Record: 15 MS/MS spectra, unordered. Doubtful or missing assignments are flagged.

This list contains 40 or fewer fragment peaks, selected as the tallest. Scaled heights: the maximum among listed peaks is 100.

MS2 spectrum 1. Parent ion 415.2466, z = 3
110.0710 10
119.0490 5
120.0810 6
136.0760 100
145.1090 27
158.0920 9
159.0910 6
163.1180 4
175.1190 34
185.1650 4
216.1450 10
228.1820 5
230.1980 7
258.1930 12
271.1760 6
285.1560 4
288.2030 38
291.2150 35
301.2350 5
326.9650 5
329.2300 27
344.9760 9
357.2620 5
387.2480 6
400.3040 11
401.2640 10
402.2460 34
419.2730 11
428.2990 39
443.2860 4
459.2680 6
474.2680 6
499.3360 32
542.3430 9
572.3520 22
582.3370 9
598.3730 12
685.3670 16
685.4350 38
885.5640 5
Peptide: [iTRAQ4plex]-ALVAYYQK[iTRAQ4plex] (confidence 0.99)
Mods: an iTRAQ 4-plex tag on the N-terminus and an iTRAQ 4-plex tag on K8; Elemental formula: C54[13C]6H94N12[15N]2O14; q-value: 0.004; Order not shown by the fragments: none
Fragment annotation: 136.0760 [Y immonium] | 145.1090 [tag ion] | 216.1450 [b1] | 291.2150 [y1] | 301.2350 [a2] | 329.2300 [b2] | 400.3040 [a3] | 401.2640 [y2-H2O] | 402.2460 [y2-NH3] | 419.2730 [y2] | 428.2990 [b3] | 499.3360 [b4] | 582.3370 [y3]

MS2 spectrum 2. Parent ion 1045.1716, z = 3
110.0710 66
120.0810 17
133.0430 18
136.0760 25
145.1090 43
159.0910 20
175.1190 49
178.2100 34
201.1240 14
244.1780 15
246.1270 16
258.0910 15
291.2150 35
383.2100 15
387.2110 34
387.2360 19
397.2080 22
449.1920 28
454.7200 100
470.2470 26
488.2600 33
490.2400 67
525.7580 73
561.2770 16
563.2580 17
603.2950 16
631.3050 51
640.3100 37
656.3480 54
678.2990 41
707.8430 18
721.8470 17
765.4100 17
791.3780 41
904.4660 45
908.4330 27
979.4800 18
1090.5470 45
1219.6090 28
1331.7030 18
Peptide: [iTRAQ4plex]-NGATPAHDAAATGYLSC[Carbamidomethyl]LQWLLTQGGC[Carbamidomethyl]R (confidence 0.99)
Mods: an iTRAQ 4-plex tag on the N-terminus, carbamidomethylation on C17 and carbamidomethylation on C27; Elemental formula: C131[13C]3H209N40[15N]O42S2; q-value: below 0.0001; Order not shown by the fragments: N1-A3, P5-A6, T12-G13, L15-Q19, T23-Q24, G25-C27
Fragment annotation: 110.0710 [H immonium] | 133.0430 [C(cam) immonium] | 136.0760 [Y immonium] | 145.1090 [tag ion] | 159.0910 [W immonium] | 175.1190 [y1] | 201.1240 [internal LS] | 387.2110 [b3] | 397.2080 [b7++] | 449.1920 [y4] | 454.7200 [b8++] | 470.2470 [b4-H2O] | 488.2600 [b4] | 490.2400 [b9++] | 525.7580 [b10++] | 561.2770 [b11++] | 563.2580 [internal PAHDAA] | 631.3050 [b13-H2O++] | 640.3100 [b13++] | 656.3480 [b6] | 678.2990 [y6] | 721.8470 [b14++] | 791.3780 [y7] | 904.4660 [y8] | 908.4330 [b8] | 979.4800 [b9] | 1090.5470 [y9] | 1219.6090 [b22-H2O++]

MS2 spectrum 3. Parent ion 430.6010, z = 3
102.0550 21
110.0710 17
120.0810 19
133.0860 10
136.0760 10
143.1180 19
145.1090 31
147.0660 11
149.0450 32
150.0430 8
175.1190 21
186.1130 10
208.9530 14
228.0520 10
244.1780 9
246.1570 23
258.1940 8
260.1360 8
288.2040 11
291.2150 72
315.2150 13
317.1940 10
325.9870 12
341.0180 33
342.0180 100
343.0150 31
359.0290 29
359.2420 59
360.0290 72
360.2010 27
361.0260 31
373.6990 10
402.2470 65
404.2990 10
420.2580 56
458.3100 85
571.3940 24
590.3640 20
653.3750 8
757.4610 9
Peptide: [iTRAQ4plex]-TLVLEGLEK[iTRAQ4plex] (confidence 0.99)
Mods: an iTRAQ 4-plex tag on the N-terminus and an iTRAQ 4-plex tag on K9; Elemental formula: C53[13C]6H104N12[15N]2O17; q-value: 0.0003; Order not shown by the fragments: none
Fragment annotation: 102.0550 [E immonium] | 145.1090 [tag ion] | 246.1570 [b1] | 291.2150 [y1] | 359.2420 [b2] | 402.2470 [y2-H2O] | 420.2580 [y2] | 458.3100 [b3] | 571.3940 [b4] | 590.3640 [y4] | 757.4610 [b6]

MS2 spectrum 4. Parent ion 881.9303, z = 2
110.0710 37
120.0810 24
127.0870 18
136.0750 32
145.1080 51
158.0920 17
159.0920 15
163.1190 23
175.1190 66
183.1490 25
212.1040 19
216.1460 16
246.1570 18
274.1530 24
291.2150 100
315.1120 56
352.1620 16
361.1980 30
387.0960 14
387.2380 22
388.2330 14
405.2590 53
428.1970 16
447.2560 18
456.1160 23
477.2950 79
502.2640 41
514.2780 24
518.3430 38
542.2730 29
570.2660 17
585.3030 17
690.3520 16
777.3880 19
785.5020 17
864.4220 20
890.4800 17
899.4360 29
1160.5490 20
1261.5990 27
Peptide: [iTRAQ4plex]-ELDTFNPNTPEWR (confidence 0.99)
Mods: an iTRAQ 4-plex tag on the N-terminus; Elemental formula: C76[13C]3H115N20[15N]O25; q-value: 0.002; Order not shown by the fragments: F5-N6, P7-E11
Fragment annotation: 120.0810 [F immonium] | 145.1080 [tag ion] | 158.0920 [y1-NH3] | 159.0920 [W immonium] | 175.1190 [y1] | 246.1570 [a1] | 274.1530 [b1] | 361.1980 [y2] | 387.2380 [b2] | 502.2640 [b3] | 570.2660 [y4-NH3] | 585.3030 [b4-H2O] | 864.4220 [b6] | 899.4360 [y7] | 1160.5490 [y9] | 1261.5990 [y10]

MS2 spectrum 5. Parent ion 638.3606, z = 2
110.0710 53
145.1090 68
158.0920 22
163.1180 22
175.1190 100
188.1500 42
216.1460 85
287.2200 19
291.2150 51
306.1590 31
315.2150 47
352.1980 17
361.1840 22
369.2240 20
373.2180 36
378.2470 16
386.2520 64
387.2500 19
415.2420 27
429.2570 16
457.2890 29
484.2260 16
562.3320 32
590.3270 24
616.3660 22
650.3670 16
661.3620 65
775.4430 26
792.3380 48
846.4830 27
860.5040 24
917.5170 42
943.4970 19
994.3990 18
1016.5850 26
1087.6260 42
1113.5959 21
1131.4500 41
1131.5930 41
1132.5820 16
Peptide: [iTRAQ4plex]-GGAAAGAGLHPPR (confidence 0.60) or [iTRAQ4plex]-AVDQSVLLMR (confidence 0.10)
Fragment annotation (top candidate): 110.0710 [H immonium] | 145.1090 [tag ion] | 158.0920 [y1-NH3] | 175.1190 [y1] | 352.1980 [y3-NH3] | 369.2240 [y3]

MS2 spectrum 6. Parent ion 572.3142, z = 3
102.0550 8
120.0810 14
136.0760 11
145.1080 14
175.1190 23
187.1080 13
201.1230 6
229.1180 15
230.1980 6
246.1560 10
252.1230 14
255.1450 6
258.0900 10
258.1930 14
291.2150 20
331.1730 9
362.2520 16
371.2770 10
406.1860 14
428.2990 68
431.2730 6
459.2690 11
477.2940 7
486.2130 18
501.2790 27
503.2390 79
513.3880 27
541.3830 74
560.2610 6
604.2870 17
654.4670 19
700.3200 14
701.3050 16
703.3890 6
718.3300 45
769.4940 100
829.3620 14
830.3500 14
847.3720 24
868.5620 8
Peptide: [iTRAQ4plex]-LLGILDVENTPC[Carbamidomethyl]AR (confidence 0.99)
Mods: an iTRAQ 4-plex tag on the N-terminus and carbamidomethylation on C12; Elemental formula: C71[13C]3H127N20[15N]O23S; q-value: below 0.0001; Order not shown by the fragments: none
Fragment annotation: 102.0550 [E immonium] | 145.1080 [tag ion] | 175.1190 [y1] | 201.1230 [internal LD-CO] | 229.1180 [internal LD] | 230.1980 [a1] | 246.1560 [y2] | 252.1230 [y4++] | 258.0900 [internal PC[Carbamidomethyl]] | 258.1930 [b1] | 371.2770 [b2] | 406.1860 [y3] | 428.2990 [b3] | 486.2130 [y4-NH3] | 503.2390 [y4] | 513.3880 [a4] | 541.3830 [b4] | 604.2870 [y5] | 654.4670 [b5] | 700.3200 [y6-H2O] | 701.3050 [y6-NH3] | 718.3300 [y6] | 769.4940 [b6] | 829.3620 [y7-H2O] | 830.3500 [y7-NH3] | 847.3720 [y7] | 868.5620 [b7]

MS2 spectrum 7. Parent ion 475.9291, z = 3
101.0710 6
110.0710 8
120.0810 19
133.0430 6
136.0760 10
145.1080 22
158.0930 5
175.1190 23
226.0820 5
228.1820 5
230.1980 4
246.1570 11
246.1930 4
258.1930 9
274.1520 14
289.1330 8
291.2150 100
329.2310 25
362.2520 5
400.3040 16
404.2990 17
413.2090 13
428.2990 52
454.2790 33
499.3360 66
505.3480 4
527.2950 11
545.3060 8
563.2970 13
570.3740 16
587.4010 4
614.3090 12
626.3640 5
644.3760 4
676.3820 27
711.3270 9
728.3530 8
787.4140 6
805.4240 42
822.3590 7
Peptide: [iTRAQ4plex]-IAVAAQNC[Carbamidomethyl]YK[iTRAQ4plex] (confidence 0.99)
Mods: an iTRAQ 4-plex tag on the N-terminus, carbamidomethylation on C8 and an iTRAQ 4-plex tag on K10; Elemental formula: C57[13C]6H104N16[15N]2O17S; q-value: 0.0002; Order not shown by the fragments: none
Fragment annotation: 101.0710 [Q immonium] | 133.0430 [C(cam) immonium] | 136.0760 [Y immonium] | 145.1080 [tag ion] | 230.1980 [a1] | 258.1930 [b1] | 291.2150 [y1] | 329.2310 [b2] | 400.3040 [a3] | 428.2990 [b3] | 454.2790 [y2] | 499.3360 [b4] | 570.3740 [b5] | 614.3090 [y3] | 711.3270 [y4-NH3] | 728.3530 [y4]

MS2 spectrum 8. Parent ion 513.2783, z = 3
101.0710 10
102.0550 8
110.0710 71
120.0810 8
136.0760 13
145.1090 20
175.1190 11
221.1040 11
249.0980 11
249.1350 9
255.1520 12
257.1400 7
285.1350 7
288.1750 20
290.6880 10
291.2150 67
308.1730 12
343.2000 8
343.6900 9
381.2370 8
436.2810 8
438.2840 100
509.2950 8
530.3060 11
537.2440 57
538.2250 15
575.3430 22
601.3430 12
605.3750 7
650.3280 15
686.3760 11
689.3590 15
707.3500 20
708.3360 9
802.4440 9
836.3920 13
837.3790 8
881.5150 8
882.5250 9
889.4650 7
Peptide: [iTRAQ4plex]-VHQVTPQTHFIS (confidence 0.40) or [iTRAQ4plex]-YNGTLNLDRATR (confidence 0.10)
Fragment annotation (top candidate): 101.0710 [Q immonium] | 110.0710 [H immonium] | 120.0810 [F immonium] | 145.1090 [tag ion] | 255.1520 [b3++] | 381.2370 [b2] | 509.2950 [b3]

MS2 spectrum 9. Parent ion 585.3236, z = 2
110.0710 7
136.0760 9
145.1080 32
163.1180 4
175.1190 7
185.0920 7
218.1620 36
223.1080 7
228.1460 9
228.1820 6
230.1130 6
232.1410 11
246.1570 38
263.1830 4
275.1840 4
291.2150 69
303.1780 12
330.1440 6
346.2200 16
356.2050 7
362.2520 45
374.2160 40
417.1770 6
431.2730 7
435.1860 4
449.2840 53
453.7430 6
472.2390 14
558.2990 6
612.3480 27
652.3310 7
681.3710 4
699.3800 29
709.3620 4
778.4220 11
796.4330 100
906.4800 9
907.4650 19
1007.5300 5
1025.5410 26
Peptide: [iTRAQ4plex]-TQPSYSAK[iTRAQ4plex] (confidence 0.99)
Mods: an iTRAQ 4-plex tag on the N-terminus and an iTRAQ 4-plex tag on K8; Elemental formula: C46[13C]6H84N12[15N]2O16; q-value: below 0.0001; Order not shown by the fragments: none
Fragment annotation: 136.0760 [Y immonium] | 145.1080 [tag ion] | 185.0920 [internal PS] | 218.1620 [a1] | 246.1570 [b1] | 291.2150 [y1] | 346.2200 [a2] | 356.2050 [b2-H2O] | 362.2520 [y2] | 374.2160 [b2] | 431.2730 [y3-H2O] | 435.1860 [internal PSYS] | 449.2840 [y3] | 453.7430 [y7-H2O++] | 558.2990 [b4] | 612.3480 [y4] | 681.3710 [y5-H2O] | 699.3800 [y5] | 778.4220 [y6-H2O] | 796.4330 [y6] | 906.4800 [y7-H2O] | 907.4650 [y7-NH3]

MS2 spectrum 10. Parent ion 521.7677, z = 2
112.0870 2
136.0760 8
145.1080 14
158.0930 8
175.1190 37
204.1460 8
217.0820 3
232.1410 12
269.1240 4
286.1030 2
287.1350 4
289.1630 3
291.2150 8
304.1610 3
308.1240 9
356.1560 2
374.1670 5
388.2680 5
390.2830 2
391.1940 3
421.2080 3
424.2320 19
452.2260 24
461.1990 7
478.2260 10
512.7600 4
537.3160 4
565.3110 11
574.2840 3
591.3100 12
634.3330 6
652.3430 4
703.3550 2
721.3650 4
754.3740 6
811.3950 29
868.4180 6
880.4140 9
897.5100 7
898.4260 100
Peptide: [iTRAQ4plex]-SGYLSSER (confidence 0.99)
Mods: an iTRAQ 4-plex tag on the N-terminus; Elemental formula: C41[13C]3H71N12[15N]O16; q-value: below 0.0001; Order not shown by the fragments: none
Fragment annotation: 112.0870 [R-NH3 immonium] | 136.0760 [Y immonium] | 145.1080 [tag ion] | 158.0930 [y1-NH3] | 175.1190 [y1] | 204.1460 [a1] | 217.0820 [internal SE] | 232.1410 [b1] | 287.1350 [y2-NH3] | 289.1630 [b2] | 304.1610 [y2] | 374.1670 [y3-NH3] | 391.1940 [y3] | 421.2080 [internal GYLS] | 424.2320 [a3] | 452.2260 [b3] | 461.1990 [y4-NH3] | 478.2260 [y4] | 512.7600 [prec-H2O++] | 537.3160 [a4] | 565.3110 [b4] | 574.2840 [y5-NH3] | 591.3100 [y5] | 634.3330 [b5-H2O] | 652.3430 [b5] | 721.3650 [b6-H2O] | 754.3740 [y6] | 811.3950 [y7] | 868.4180 [b7]

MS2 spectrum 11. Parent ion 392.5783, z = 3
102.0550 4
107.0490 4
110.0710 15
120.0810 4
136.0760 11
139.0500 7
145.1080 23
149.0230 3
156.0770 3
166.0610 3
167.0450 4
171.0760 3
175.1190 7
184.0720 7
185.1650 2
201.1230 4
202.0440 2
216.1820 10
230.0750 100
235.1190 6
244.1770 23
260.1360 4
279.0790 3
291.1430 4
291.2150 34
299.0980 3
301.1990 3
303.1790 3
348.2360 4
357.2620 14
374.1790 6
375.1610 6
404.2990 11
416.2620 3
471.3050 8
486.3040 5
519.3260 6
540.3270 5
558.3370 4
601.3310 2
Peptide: [iTRAQ4plex]-VINSVDIK[iTRAQ4plex] (confidence 0.99)
Mods: an iTRAQ 4-plex tag on the N-terminus and an iTRAQ 4-plex tag on K8; Elemental formula: C47[13C]6H94N12[15N]2O15; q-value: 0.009; Order not shown by the fragments: none
Fragment annotation: 145.1080 [tag ion] | 216.1820 [a1] | 244.1770 [b1] | 291.2150 [y1] | 357.2620 [b2] | 404.2990 [y2] | 471.3050 [b3] | 519.3260 [y3] | 540.3270 [b4-H2O] | 558.3370 [b4]

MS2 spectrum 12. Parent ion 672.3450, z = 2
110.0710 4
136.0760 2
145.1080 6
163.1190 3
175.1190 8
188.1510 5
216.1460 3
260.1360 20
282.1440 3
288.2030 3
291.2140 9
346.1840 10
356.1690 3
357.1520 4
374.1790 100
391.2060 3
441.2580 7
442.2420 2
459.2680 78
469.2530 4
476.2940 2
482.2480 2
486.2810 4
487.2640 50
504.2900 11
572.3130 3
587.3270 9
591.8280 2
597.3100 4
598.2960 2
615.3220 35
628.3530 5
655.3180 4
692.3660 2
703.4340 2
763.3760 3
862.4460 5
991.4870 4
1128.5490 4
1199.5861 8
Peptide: [iTRAQ4plex]-AHEVSMQELR (confidence 0.90)
Mods: an iTRAQ 4-plex tag on the N-terminus; Elemental formula: C53[13C]3H94N17[15N]O18S; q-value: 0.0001; Order not shown by the fragments: S5-E8
Fragment annotation: 110.0710 [H immonium] | 145.1080 [tag ion] | 175.1190 [y1] | 188.1510 [a1] | 216.1460 [b1] | 288.2030 [y2] | 482.2480 [b3] | 763.3760 [y6] | 862.4460 [y7] | 991.4870 [y8] | 1128.5490 [y9]

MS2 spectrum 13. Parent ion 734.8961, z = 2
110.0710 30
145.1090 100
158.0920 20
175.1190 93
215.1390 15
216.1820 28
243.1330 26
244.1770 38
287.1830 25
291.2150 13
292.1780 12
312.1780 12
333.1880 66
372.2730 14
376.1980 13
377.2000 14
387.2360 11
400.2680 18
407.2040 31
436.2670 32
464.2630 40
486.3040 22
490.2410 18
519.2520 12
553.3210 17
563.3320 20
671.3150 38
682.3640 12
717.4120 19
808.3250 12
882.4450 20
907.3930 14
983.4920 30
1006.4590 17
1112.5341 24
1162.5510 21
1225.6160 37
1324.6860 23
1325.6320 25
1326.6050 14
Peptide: [iTRAQ4plex]-VLETAEEIQHR (confidence 0.99)
Mods: an iTRAQ 4-plex tag on the N-terminus; Elemental formula: C60[13C]3H105N18[15N]O21; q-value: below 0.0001; Order not shown by the fragments: A5-E6, I8-Q9
Fragment annotation: 110.0710 [H immonium] | 145.1090 [tag ion] | 158.0920 [y1-NH3] | 175.1190 [y1] | 216.1820 [a1] | 244.1770 [b1] | 312.1780 [y2] | 486.3040 [b3] | 553.3210 [y4] | 682.3640 [y5] | 882.4450 [y7] | 983.4920 [y8] | 1112.5341 [y9] | 1225.6160 [y10]

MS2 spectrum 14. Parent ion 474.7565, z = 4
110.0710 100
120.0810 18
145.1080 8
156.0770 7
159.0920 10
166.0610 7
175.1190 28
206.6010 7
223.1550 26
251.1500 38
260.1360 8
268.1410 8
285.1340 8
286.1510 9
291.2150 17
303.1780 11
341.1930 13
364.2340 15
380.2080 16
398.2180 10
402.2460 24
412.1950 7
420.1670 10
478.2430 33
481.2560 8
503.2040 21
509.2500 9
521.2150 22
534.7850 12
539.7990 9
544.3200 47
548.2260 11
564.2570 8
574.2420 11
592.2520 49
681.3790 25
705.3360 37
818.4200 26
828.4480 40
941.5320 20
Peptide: [iTRAQ4plex]-DC[Carbamidomethyl]TALLHLFHAAVQR (confidence 0.99)
Mods: an iTRAQ 4-plex tag on the N-terminus and carbamidomethylation on C2; Elemental formula: C81[13C]3H134N25[15N]O22S; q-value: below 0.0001; Order not shown by the fragments: none
Fragment annotation: 110.0710 [H immonium] | 120.0810 [F immonium] | 145.1080 [tag ion] | 175.1190 [y1] | 223.1550 [internal LH-CO] | 251.1500 [internal LH] | 260.1360 [b1] | 285.1340 [internal FH] | 286.1510 [y2-NH3] | 303.1780 [y2] | 341.1930 [y6++] | 364.2340 [internal LLH] | 398.2180 [internal HLF] | 402.2460 [y3] | 420.1670 [b2] | 478.2430 [b7++] | 503.2040 [b3-H2O] | 521.2150 [b3] | 534.7850 [b8++] | 539.7990 [y9++] | 544.3200 [y5] | 564.2570 [a4] | 574.2420 [b4-H2O] | 592.2520 [b4] | 681.3790 [y6] | 705.3360 [b5] | 818.4200 [b6] | 828.4480 [y7] | 941.5320 [y8]

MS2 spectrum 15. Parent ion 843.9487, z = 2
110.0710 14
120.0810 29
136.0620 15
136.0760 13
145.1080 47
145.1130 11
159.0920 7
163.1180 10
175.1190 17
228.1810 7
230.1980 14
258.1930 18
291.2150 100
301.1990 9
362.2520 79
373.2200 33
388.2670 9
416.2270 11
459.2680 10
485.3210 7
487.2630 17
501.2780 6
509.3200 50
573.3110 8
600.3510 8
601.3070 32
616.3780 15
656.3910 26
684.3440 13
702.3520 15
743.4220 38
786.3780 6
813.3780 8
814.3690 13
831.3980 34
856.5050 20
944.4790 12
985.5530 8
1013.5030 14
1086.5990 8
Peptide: [iTRAQ4plex]-LDNNTELSFFAK[iTRAQ4plex] (confidence 0.99)
Mods: an iTRAQ 4-plex tag on the N-terminus and an iTRAQ 4-plex tag on K12; Elemental formula: C71[13C]6H119N17[15N]2O23; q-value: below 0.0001; Order not shown by the fragments: none
Fragment annotation: 120.0810 [F immonium] | 145.1080 [tag ion] | 230.1980 [a1] | 258.1930 [b1] | 291.2150 [y1] | 362.2520 [y2] | 373.2200 [b2] | 459.2680 [a3] | 487.2630 [b3] | 509.3200 [y3] | 573.3110 [a4] | 601.3070 [b4] | 656.3910 [y4] | 684.3440 [b5-H2O] | 702.3520 [b5] | 743.4220 [y5] | 813.3780 [b6-H2O] | 814.3690 [b6-NH3] | 831.3980 [b6] | 856.5050 [y6] | 944.4790 [b7] | 985.5530 [y7] | 1013.5030 [b8-H2O] | 1086.5990 [y8]

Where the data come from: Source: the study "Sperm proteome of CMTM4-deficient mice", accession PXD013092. Sample organism: Mus musculus. Conditions of this sample: material: sperm; itraq mix: Cmtm4 knockout and wild type. Proteolysis: trypsin. Instrument: Q Exactive.